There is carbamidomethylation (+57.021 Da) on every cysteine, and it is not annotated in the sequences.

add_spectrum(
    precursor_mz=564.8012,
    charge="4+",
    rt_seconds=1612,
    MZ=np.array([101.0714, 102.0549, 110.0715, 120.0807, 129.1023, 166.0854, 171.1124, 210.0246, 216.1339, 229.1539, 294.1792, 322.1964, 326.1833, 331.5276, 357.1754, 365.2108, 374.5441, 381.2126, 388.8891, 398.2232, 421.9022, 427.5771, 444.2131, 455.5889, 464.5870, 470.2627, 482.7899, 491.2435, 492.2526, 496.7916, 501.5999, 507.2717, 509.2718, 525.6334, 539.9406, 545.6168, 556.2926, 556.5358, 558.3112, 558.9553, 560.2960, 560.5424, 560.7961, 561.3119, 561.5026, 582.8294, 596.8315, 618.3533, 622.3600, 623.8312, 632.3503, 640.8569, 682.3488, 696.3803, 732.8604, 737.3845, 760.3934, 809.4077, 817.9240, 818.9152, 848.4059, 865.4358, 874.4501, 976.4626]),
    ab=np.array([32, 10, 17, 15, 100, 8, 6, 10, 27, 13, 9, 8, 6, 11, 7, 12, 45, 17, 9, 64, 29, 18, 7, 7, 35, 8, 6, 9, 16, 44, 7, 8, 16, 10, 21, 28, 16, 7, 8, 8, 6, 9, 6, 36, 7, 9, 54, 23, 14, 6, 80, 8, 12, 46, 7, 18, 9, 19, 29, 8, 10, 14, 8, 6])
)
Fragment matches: 166.0854: y1; 294.1792: y2; 381.2126: y3; 509.2718: y4; 622.3600: y5; 737.3845: y6; 865.4358: y7; 496.7916: b8²⁺; 331.5276: b8³⁺; 561.3119: b9²⁺; 374.5441: b9³⁺; 596.8315: b10²⁺; 398.2232: b10³⁺; 632.3503: b11²⁺; 421.9022: b11³⁺; 696.3803: b12²⁺; 464.5870: b12³⁺; 507.2717: b13³⁺; 817.9240: b14²⁺; 545.6168: b14³⁺; 492.2526: y4-NH3; 848.4059: y7-NH3; 976.4626: y8-NH3; 623.8312: b11-NH3²⁺; 809.4077: b14-NH3²⁺; 560.2960: precursor-H2O⁴⁺; 560.5424: precursor-NH3⁴⁺; 216.1339: SK internal; 357.1754: QDL internal; 101.0714: imm(Q); 102.0549: imm(E); 110.0715: imm(H); 120.0807: imm(F); 560.7961: precursor-NH3⁴⁺ iso1
Proposed peptide: IRKRTAEHEAAQQDLQSKF [0.99]
Chemical formula: C96H158N32O31 | Precursor mass error: -0.6 ppm | Explained intensity: 67% | Cleavages seen: 11 of 18 | Source protein: Kinectin (KTN1, Q86UP2) | Residues: 504-522 | Measured neutral mass: 2255.176 Da | Stretches of unproven order: I1-H8

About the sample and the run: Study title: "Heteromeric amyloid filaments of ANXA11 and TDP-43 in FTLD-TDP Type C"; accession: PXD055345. Source organism: Homo sapiens. Conditions of this sample: material: prefrontal cortex, sarkosyl-insoluble filament extract; clinical group: FTLD-TDP type C; extract: sarkosyl-insoluble, chymotrypsin digest; fraction: 3. Enzyme used for proteolysis: chymotrypsin. Fragmentation by HCD; spectra measured on Q Exactive Plus.